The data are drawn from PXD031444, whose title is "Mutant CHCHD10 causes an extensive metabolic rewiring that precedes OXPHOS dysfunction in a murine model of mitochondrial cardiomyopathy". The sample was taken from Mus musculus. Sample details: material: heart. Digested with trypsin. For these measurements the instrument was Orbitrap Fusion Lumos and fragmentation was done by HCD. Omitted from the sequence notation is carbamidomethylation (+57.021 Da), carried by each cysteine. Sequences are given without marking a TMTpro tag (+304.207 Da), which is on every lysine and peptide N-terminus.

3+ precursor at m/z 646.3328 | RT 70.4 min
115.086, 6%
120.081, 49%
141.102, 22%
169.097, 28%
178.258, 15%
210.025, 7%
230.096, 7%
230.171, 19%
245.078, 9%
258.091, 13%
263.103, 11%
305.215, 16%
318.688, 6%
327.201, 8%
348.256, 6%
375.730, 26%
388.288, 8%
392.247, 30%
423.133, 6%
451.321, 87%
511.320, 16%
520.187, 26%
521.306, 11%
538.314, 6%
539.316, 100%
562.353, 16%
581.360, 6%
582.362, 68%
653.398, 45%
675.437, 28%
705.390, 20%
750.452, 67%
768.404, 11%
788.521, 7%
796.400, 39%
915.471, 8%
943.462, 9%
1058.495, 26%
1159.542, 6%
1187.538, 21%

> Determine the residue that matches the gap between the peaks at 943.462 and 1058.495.
The separation is 115.033, consistent with aspartate (D) at residue mass 115.027.

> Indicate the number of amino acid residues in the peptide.
11 amino acid residues.

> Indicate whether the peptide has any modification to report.
No, none.

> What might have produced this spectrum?
SFPCFDEPAMK
Confidence: confident, 99%

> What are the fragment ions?
120.081 immonium F | 141.102 int. PA-CO | 169.097 int. PA | 230.096 int. PC-CO | 245.078 int. DE | 258.091 int. PC | 263.103 int. FD | 305.215 cleaved tag | 318.688 y3-NH3²⁺ | 327.201 y3²⁺ | 375.730 y4²⁺ | 392.247 b1 | 423.133 int. CFD | 451.321 y1 | 511.320 a2 | 520.187 int. PCFD | 521.306 b2-H2O | 539.316 b2 | 582.362 y2 | 653.398 y3 | 750.452 y4 | 768.404 a4 | 796.400 b4 | 915.471 a5 | 943.462 b5 | 1058.495 b6 | 1159.542 a7 | 1187.538 b7

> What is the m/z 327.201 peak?
m/z 327.201 is identified as y3²⁺, representing the last 3 residues (AMK), charge 2+.

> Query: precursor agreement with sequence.
The mass error is +2.4 ppm, as the calculated m/z is 646.3313.

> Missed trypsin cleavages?
No missed cleavages.

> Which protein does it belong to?
Aminopeptidase N (Anpep, P97449), residues 220 to 230.